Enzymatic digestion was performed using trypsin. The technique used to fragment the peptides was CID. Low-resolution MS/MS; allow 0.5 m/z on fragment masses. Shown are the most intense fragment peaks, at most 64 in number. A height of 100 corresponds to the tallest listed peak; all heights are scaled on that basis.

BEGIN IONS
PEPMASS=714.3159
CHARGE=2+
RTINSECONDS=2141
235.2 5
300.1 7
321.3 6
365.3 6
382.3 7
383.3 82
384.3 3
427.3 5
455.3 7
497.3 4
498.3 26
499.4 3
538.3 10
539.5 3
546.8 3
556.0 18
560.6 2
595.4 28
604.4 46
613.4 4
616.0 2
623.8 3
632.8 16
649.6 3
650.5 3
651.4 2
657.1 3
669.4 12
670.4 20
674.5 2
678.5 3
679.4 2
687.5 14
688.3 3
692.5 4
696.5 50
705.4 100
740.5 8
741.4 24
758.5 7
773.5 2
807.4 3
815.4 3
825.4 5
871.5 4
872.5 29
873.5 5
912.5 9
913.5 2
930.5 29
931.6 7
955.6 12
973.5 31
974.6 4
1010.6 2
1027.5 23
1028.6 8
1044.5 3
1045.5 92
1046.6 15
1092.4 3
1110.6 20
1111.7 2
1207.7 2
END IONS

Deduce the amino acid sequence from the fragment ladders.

At charge 2+, a precursor m/z of 714.3159 gives a neutral mass of 1426.617 Da.

For the y series, read from the C-terminus and start from water plus a proton (19.018):
y? 383.3: +364.3 = an open gap
y? 498.3: +115.0 = D
y? 613.4: +115.1 = D
y? 670.4: +57.0 = G
y? 741.4: +71.0 = A
y? 872.5: +131.1 = M
y? 973.5: +101.0 = T
y? 1110.6: +137.1 = H
y? 1207.7: +97.1 = P
Remainder from the last y ion to MH+: 219.9 = possibly G + Y

b ions, from the N-terminus, starting at a proton (1.007):
b? 455.3: +454.3 = an open gap
b? 687.5: +232.2 = possibly M + T
b? 758.5: +71.0 = A
b? 815.4: +56.9 = G
b? 930.5: +115.1 = D
b? 1045.5: +115.0 = D
Gap between the last b ion and the whole peptide (MH+, less water): 364.1 = an open gap

Reading, N- to C-terminus: <gap 219.9>PHTMAGDD<gap 364.3> (unresolved stretches are given as masses).

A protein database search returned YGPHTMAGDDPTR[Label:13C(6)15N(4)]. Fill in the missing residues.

YG weighs 220.085, for the gap of 219.9.
PTR[Label:13C(6)15N(4)] weighs 364.210, for the gap of 364.3.
Its calculated mass is 1426.617 Da, and the precursor gives 1426.617.

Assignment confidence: 99%
Peak identities: 365.3 y(3)-18 | 383.3 y(3) | 384.3 y(3) 13C | 427.3 a(4) | 455.3 b(4) | 498.3 y(4) | 499.4 y(4) 13C | 538.3 b(5)-18 | 539.5 b(5)-18 13C | 556.0 y(10)^2 | 595.4 y(5)-18 or y(11)-18^2 | 604.4 y(11)^2 | 613.4 y(5) | 632.8 y(12)^2 | 669.4 b(6)-18 | 670.4 y(6) | 687.5 b(6) | 688.3 b(6) 13C | 705.4 precursor-18^2 | 740.5 b(7)-18 | 741.4 y(7) | 758.5 b(7) | 815.4 b(8) | 872.5 y(8) | 873.5 y(8) 13C | 912.5 b(9)-18 | 913.5 b(9)-18 13C | 930.5 b(9) | 931.6 b(9) 13C | 955.6 y(9)-18 | 973.5 y(9) | 974.6 y(9) 13C | 1027.5 b(10)-18 | 1028.6 b(10)-18 13C | 1045.5 b(10) | 1046.6 b(10) 13C | 1110.6 y(10) | 1111.7 y(10) 13C | 1207.7 y(11)